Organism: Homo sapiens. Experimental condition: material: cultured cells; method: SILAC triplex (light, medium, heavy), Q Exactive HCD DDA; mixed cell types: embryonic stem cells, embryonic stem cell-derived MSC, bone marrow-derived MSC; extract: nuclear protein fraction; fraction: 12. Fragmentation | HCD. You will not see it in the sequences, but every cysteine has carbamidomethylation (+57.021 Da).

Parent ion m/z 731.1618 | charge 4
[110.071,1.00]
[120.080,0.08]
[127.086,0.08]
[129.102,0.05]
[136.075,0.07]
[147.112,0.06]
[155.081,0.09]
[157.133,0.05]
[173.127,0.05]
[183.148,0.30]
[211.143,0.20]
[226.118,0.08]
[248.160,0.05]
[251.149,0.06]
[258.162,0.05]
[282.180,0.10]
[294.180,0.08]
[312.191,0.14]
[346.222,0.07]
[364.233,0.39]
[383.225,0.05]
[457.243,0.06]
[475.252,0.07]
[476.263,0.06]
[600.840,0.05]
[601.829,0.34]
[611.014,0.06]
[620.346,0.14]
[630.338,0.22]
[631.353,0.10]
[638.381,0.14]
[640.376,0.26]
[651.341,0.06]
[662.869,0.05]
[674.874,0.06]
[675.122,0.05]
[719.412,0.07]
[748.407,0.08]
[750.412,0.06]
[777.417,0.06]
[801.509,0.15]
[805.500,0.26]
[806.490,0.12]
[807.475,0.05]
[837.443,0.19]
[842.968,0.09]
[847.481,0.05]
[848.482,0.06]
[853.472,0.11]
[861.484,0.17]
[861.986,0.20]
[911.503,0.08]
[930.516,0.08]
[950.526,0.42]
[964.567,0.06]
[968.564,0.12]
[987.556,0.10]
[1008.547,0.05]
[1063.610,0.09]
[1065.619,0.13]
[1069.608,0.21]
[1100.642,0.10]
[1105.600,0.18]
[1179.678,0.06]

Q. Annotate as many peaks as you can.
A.
y1 +K: 147.11
y2 +T: 248.16
y5 +QQF: 651.34
y6 +V: 750.41
y7 +S: 837.44
y8 +L: 950.53
y9 +I: 1063.61
y10++ +H: 600.84
y15++: 842.97
y16++ +H: 911.50
y23+++: 853.47
b3 +LLH: 364.23
b7: 777.42
b9 +PL: 987.56
b10 +L: 1100.64
b12++ +HS: 662.87
b13++ +L: 719.41
b16++ +VGQ: 861.48
b17+++ +H: 620.35
y1-H2O: 129.10
b3-H2O: 346.22
internal-PL-CO: 183.15
internal-PL: 211.14
internal-PQ: 226.12
internal-LH: 251.15
internal-LHPQ: 476.26
immonium H: 110.07
immonium F: 120.08
b16++ isotope: 861.99

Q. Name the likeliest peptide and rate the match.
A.
1. LLHPQTSPLLHSLVGQHILSVQQFTK: 0.99

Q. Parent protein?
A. Multifunctional protein CAD (CAD, P27708), residues 1909 to 1934.

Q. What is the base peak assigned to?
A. The peak at m/z 110.071 is assigned to immonium H, which represents the immonium ion of histidine.

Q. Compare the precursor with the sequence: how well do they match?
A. theoretical_mz=731.1645; error=-3.6 ppm.

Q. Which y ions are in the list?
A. y1, y2, y5, y6, y7, y8, y9, y10, y15, y16 and y23.